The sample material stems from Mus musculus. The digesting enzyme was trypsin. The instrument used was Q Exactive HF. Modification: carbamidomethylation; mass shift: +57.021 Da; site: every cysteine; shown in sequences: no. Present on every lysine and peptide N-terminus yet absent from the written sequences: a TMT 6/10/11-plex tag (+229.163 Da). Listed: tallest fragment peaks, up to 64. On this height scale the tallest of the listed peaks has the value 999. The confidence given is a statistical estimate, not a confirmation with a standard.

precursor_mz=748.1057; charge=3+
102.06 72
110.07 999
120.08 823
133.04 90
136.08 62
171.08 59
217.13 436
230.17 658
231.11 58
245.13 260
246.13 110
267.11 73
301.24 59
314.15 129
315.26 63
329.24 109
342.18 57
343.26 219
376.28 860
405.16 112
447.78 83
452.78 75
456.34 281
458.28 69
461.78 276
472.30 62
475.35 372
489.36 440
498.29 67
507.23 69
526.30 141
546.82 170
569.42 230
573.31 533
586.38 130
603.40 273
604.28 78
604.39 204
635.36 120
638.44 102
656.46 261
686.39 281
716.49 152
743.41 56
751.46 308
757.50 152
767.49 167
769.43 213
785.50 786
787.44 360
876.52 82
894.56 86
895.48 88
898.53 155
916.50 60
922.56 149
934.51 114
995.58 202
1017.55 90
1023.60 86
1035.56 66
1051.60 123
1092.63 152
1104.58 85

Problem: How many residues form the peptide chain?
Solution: 15 residues.

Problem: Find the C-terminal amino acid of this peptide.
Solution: It is lysine (K).

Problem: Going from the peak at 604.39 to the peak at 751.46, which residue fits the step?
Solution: The gap is 147.07, which matches phenylalanine (F), residue mass 147.07.

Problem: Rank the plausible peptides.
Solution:
1) LILSEHEVPPFFDLK, 99%

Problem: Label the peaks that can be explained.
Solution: 102.06 is E immonium | 110.07 is H immonium | 120.08 is F immonium | 217.13 is internal PF-CO | 230.17 is intact tag | 245.13 is internal PF | 267.11 is internal EH | 315.26 is a1 | 342.18 is internal PPF | 343.26 is b1 | 376.28 is y1 | 452.78 is b6-H2O^2 | 456.34 is b2 | 461.78 is b6^2 | 489.36 is y2 | 498.29 is y6^2 | 507.23 is internal PFFD | 526.30 is b7^2 | 546.82 is y7^2 | 569.42 is b3 | 586.38 is y3-H2O | 604.28 is internal PPFFD | 604.39 is y3 | 638.44 is b4-H2O | 656.46 is b4 | 751.46 is y4 | 757.50 is a5 | 767.49 is b5-H2O | 785.50 is b5 | 894.56 is a6 | 898.53 is y5 | 922.56 is b6 | 995.58 is y6 | 1051.60 is b7 | 1092.63 is y7

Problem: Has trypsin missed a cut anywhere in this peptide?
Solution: Missed sites: 0.